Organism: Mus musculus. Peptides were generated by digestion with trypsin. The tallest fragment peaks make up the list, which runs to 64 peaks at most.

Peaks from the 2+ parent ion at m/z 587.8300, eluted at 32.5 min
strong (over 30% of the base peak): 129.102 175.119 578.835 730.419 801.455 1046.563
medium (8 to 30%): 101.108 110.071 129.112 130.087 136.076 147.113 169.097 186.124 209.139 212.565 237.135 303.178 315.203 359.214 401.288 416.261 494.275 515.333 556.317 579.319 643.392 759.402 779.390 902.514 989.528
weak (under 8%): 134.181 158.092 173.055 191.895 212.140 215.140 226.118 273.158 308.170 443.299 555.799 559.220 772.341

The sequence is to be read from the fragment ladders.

Taking the precursor at m/z 587.8300 with its charge of 2+, we get a neutral mass of 1173.645 Da.

y ladder, starting at 19.018 for water plus a proton, read from the C-terminus:
y1 175.119: +156.101 = R
y2 303.178: +128.059 = Q
y3 416.261: +113.083 = L/I
y4 515.333: +99.072 = V
y5 643.392: +128.059 = Q
y6 730.419: +87.027 = S
y7 801.455: +71.036 = A
y8 902.514: +101.059 = T
y9 989.528: +87.014 = S
y10 1046.563: +57.035 = G
From the last y ion to the intact peptide (MH+): 128.09 = K

b ions in order from the N-terminus, measured from a proton (1.007):
b2 186.124: +185.117 = a gap consistent with G + K
b3 273.158: +87.034 = S
b ion 759.402: +486.244 = a gap of unknown composition
From the last b ion to the whole peptide (MH+, less water): 397.24 = a gap of unknown composition

Assigned peptide KGSTASQVLQR, theoretical mass 1173.647 Da. Note that the steps do not separate L from I.

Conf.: high, 99%
Marked peaks: 101.108 a1 | 129.112 immonium R | 158.092 y1-17 | 169.097 b2-17 | 175.119 y1 | 186.124 b2 | 273.158 b3 | 303.178 y2 | 416.261 y3 | 515.333 y4 | 578.835 precursor-18^2 | 579.319 precursor-17^2 | 643.392 y5 | 730.419 y6 | 759.402 b8 | 801.455 y7 | 902.514 y8 | 989.528 y9 | 1046.563 y10